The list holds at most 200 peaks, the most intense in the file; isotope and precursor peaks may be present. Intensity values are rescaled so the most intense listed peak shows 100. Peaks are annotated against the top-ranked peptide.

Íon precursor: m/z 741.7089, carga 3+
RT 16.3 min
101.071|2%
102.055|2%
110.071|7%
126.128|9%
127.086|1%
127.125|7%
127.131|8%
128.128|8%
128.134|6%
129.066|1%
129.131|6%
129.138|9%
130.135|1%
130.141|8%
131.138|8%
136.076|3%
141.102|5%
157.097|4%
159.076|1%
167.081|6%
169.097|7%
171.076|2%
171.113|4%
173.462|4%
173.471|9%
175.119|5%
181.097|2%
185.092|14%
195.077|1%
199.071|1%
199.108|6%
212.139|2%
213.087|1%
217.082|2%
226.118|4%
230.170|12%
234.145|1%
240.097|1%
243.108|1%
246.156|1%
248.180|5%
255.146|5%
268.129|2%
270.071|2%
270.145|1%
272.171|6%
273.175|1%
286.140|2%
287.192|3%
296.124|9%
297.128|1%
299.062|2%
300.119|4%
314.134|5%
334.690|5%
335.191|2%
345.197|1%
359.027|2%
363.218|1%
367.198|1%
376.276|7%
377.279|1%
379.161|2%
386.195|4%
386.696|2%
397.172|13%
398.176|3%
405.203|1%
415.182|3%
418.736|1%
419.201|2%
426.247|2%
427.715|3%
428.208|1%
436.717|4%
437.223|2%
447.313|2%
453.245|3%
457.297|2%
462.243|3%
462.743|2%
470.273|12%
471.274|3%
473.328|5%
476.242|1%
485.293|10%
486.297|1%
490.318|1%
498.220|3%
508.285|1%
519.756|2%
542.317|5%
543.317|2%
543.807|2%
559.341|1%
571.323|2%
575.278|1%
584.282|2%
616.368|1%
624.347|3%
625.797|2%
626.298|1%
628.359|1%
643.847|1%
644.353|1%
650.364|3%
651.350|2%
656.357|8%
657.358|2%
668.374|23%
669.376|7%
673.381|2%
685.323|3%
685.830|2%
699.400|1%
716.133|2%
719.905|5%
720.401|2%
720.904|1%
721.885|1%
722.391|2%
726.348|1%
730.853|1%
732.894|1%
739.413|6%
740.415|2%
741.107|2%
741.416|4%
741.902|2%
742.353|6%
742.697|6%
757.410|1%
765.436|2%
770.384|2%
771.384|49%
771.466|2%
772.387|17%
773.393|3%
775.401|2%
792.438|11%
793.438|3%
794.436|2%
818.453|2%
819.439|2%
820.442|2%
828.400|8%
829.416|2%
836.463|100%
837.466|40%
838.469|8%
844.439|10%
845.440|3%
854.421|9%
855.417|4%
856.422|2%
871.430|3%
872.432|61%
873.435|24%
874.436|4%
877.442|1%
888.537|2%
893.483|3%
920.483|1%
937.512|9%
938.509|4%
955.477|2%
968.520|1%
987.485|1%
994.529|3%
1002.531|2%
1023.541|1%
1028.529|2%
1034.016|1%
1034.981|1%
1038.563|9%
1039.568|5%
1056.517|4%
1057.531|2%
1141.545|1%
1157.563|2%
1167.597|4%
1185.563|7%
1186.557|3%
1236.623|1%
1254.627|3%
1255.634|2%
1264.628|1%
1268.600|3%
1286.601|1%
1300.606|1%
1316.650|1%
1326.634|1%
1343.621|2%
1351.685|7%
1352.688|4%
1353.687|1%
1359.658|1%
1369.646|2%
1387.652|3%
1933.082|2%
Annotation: 175.119 [y1 +R] | 272.171 [y2 +P] | 470.273 [y4 +PT] | 571.323 [y5 +T] | 668.374 [y6 +P] | 334.690 [y6²⁺] | 739.413 [y7 +A] | 836.463 [y8 +P] | 418.736 [y8²⁺] | 937.512 [y9 +T] | 1038.563 [y10 +T] | 1167.597 [y11 +E] | 1254.627 [y12 +S] | 1351.685 [y13 +P] | 287.192 [b1 +(+229.16)-G] | 485.293 [b3 +PT] | 542.317 [b4 +G] | 656.357 [b5 +N] | 771.384 [b6 +D] | 872.432 [b7 +T] | 1056.517 [b9 +PS] | 1185.563 [b10 +E] | 1286.601 [b11 +T] | 1387.652 [b12 +T] | 255.146 [y2-NH3] | 453.245 [y4-NH3] | 650.364 [y6-H2O] | 651.350 [y6-NH3] | 818.453 [y8-H2O] | 819.439 [y8-NH3] | 920.483 [y9-NH3] | 1236.623 [y12-H2O] | 854.421 [b7-H2O] | 1268.600 [b11-H2O] | 1369.646 [b12-H2O] | 457.297 [a3] | 628.359 [a5] | 844.439 [a7] | 1157.563 [a10] | 1359.658 [a12] | 141.102 [PA-CO internal] | 157.097 [PS-CO internal] | 159.076 [TG internal] | 167.081 [PS-H2O internal] | 169.097 [PA internal] | 171.113 [PT-CO internal] | 181.097 [PT-H2O internal] | 185.092 [PS internal] | 199.071 [DT-H2O internal] | 199.108 [PT internal] | 217.082 [DT internal] | 268.129 [TPS-H2O internal] | 270.145 [TPA internal] | 286.140 [TPS internal] | 296.124 [DTP-H2O internal] | 314.134 [DTP internal] | 367.198 [TPAP internal] | 415.182 [TPSE internal] | 102.055 [immonium E] | 230.170 [whole tag] | 126.128 [tag reporter] | 127.125 [tag reporter] | 127.131 [tag reporter] | 128.128 [tag reporter] | 128.134 [tag reporter] | 129.131 [tag reporter] | 129.138 [tag reporter] | 130.135 [tag reporter] | 130.141 [tag reporter] | 131.138 [tag reporter] | 273.175 [y2 13C] | 297.128 [DTP-H2O internal 13C] | 335.191 [y6²⁺ 13C] | 471.274 [y4 13C] | 486.297 [b3 13C] | 543.317 [b4 13C] | 657.358 [b5 13C] | 669.376 [y6 13C] | 740.415 [y7 13C] | 772.387 [b6 13C] | 773.393 [b6 13C2] | 837.466 [y8 13C] | 838.469 [y8 13C2] | 845.440 [a7 13C] | 855.417 [b7-H2O 13C] | 856.422 [b7-H2O 13C2] | 873.435 [b7 13C] | 874.436 [b7 13C2] | 938.509 [y9 13C] | 1039.568 [y10 13C] | 1186.557 [b10 13C] | 1255.634 [y12 13C] | 1352.688 [y13 13C] | 1353.687 [y13 13C2]
Suggested sequence: (+229.16)-GPTGNDTPSETTPAPTPTPR
Confidence in the match: 99%
Molecular formula: C91[13C]4H152N25[15N]O35
Calculated mass: 2222.1018 Da
Mass error: +1.4 ppm
Matched intensity: 73%
Source protein: Phospholipid:diacylglycerol acyltransferase-like protein (CTHT_0048370, G0SAZ8)
Residues: 9-28
Organism: Chaetomium thermophilum

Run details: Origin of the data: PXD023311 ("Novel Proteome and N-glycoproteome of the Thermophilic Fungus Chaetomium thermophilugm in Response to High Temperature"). Sample species: Thermochaetoides thermophila. The sample: strain: CGMCC 3.17990; material: mycelium; medium: CCM medium; time: 3 days growth; temperature: 30, 50 and 55 °C mixed in one TMT set; fraction: 2. Enzyme used for proteolysis: trypsin. Instrument: Q Exactive Plus; fragmentation: HCD.